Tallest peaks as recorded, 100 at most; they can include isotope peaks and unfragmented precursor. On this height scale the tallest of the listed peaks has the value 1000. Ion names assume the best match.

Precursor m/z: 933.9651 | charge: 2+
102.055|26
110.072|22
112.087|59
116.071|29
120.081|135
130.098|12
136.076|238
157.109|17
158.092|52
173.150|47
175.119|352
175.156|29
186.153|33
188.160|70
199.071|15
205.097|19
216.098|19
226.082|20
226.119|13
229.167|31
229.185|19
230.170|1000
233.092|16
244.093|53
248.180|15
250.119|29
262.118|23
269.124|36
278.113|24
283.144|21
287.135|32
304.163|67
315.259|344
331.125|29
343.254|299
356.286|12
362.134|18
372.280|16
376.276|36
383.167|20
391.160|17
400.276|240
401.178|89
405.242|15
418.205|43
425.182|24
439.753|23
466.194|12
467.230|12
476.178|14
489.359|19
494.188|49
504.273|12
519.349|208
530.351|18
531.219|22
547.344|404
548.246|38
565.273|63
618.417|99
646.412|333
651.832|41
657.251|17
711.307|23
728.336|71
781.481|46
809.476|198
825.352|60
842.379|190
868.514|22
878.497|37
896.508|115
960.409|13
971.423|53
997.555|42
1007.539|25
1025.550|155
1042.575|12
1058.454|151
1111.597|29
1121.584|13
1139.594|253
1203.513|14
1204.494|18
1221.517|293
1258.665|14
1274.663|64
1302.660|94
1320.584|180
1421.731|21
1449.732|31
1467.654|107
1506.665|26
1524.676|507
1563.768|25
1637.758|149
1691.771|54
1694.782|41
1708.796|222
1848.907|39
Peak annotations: 230.170 is whole tag, 1524.676 is y12, 547.344 is b3, 175.119 is y1, 315.259 is a1, 646.412 is b4, 343.254 is b1, 1221.517 is y9, 1139.594 is b8, 400.276 is b2, 136.076 is immonium Y, 519.349 is a3, 809.476 is b5, 842.379 is y6, 1320.584 is y10, 1025.550 is b7, 1058.454 is y8, 120.081 is immonium F, 896.508 is b6, 1467.654 is y11, 618.417 is a4, 1302.660 is b9, 401.178 is y3-NH3, 728.336 is y5, 304.163 is y2, 1274.663 is a9, 565.273 is y4, 825.352 is y6-NH3, 112.087 is immonium R-NH3, 244.093 is internal EN, 971.423 is y7, 158.092 is y1-NH3, 494.188 is internal YSEN, 781.481 is a5, 418.205 is y3, 997.555 is a7, 548.246 is y4-NH3, 878.497 is b6-H2O, 287.135 is y2-NH3, 1449.732 is b10, 331.125 is internal SEN, 1111.597 is a8, 250.119 is internal NY-CO, 102.055 is immonium E, 1506.665 is y12-H2O, 1563.768 is b11, 1007.539 is b7-H2O, 278.113 is internal NY, 425.182 is internal NYF, 262.118 is internal FN, 711.307 is y5-NH3, 868.514 is a6, 1421.731 is a10, 226.082 is internal EN-H2O, 216.098 is internal EN-CO, 205.097 is internal GF, 1204.494 is y9-NH3, 391.160 is internal FNE, 157.109 is y1-H2O, 372.280 is a2, 1203.513 is y9-H2O, 1121.584 is b8-H2O, 467.230 is internal GFVY
Best hit: (+229.16)-IGFVYSENYFNER (confidence 0.99)
Mods: a TMT 6/10/11-plex tag on the N-terminus
Intensity explained: 86%
Cleavages seen: 12 of 12
Organism: Staphylococcus aureus
Precursor neutral mass: 1865.916 Da

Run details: Sample from Staphylococcus aureus. Conditions of this sample: tmt mix: ticagrelor doses and temperatures (2D thermal proteome profiling). Protein digestion was performed with trypsin. Spectrometer: Q Exactive.